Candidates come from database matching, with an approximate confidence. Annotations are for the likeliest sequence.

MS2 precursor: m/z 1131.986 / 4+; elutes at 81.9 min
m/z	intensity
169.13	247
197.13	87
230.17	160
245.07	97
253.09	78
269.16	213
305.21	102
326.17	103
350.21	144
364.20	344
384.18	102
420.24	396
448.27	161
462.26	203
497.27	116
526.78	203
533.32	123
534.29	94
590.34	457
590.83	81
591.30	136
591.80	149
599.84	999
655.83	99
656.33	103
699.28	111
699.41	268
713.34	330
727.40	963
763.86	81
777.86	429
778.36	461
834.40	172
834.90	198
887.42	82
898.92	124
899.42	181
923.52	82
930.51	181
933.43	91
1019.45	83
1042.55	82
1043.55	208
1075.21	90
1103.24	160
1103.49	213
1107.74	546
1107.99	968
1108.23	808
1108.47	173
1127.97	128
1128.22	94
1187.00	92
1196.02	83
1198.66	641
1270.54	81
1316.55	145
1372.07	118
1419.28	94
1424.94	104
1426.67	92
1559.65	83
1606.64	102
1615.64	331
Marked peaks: y2 (269.16); y3 (384.18); y4 (497.27); y8 (1198.66); y8^2 (599.84); y13^2 (887.42); b1 (420.24); b2 (533.32); b3 (590.34); b4 (727.40); b4^2 (364.20); b6 (923.52); b6^2 (462.26); b7^2 (526.78); b8^2 (591.30); b9^2 (655.83); b10^2 (713.34); b11^2 (777.86); b12^2 (834.40); b13^2 (898.92); y8-H2O^2 (590.83); y18-NH3^2 (1187.00); b14-H3PO4^2 (933.43); b16-H3PO4^2 (1019.45); a4 (699.41); int PV-CO (169.13); int PV (197.13); int ED (245.07); int DH (253.09); int PVE (326.17); int PGK(+304.21)DLD (930.51); intact tag (305.21); b8^2 M+1 (591.80); b9^2 M+1 (656.33); b11^2 M+1 (778.36); b12^2 M+1 (834.90); b13^2 M+1 (899.42)
Possible peptides:
#1 (+304.21)-DLGHPVEEEDELES(+79.97)GDQEDEDDESEDPGK(+304.21)DLDHI [high]
Elemental formula: C171[13C]14H281N42[15N]4O83P
Theoretical neutral mass: 4523.9270 Da
Matched intensity: 62%
Backbone bonds with an ion: 17 of 33
Protein: General vesicular transport factor p115 (USO1, O60763)
Taxon: Homo sapiens
Precursor neutral mass: 4523.915 Da
Residues the ladder does not order: P5-V6, S14-D21, D22-D26, P27-D30, H33-I34

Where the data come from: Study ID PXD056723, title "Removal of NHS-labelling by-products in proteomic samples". The study covers Homo sapiens and Bos taurus. The proteins underwent trypsin digestion. MS/MS on Orbitrap Ascend, fragmentation by HCD.